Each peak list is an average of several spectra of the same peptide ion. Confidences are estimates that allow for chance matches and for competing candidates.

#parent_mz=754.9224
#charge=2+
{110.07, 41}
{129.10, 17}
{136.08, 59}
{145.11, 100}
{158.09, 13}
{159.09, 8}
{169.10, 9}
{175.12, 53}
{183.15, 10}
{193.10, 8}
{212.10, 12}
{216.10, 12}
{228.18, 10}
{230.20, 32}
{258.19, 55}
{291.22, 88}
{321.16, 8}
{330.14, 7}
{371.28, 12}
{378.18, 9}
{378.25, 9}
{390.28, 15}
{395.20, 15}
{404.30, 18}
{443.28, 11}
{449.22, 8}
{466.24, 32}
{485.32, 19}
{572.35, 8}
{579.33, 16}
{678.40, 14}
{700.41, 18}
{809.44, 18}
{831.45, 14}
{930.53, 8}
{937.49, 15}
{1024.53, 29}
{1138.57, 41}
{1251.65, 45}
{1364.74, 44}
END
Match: [iTRAQ4plex]-LLNSQMVLAGYR
Estimated probability: 0.99
Molecular formula: C64[13C]3H113N18[15N]O18S; Backbone bonds with an ion: 10 of 11; Order not fixed by the main ion series: G10-Y11
Identified fragments: {"175.12": "y1", "395.20": "y3", "466.24": "y4", "579.33": "y5", "678.40": "y6", "809.44": "y7", "937.49": "y8", "1024.53": "y9", "1138.57": "y10", "1251.65": "y11", "258.19": "b1", "371.28": "b2", "485.32": "b3", "572.35": "b4", "700.41": "b5", "831.45": "b6", "930.53": "b7", "158.09": "y1-NH3", "321.16": "y2-NH3", "378.18": "y3-NH3", "449.22": "y4-NH3", "230.20": "a1", "216.10": "SQ internal", "330.14": "NSQ internal", "136.08": "Y immonium", "145.11": "cleaved tag"}

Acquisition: Sample source (organism): Plasmodium falciparum. Fragmentation was done with HCD.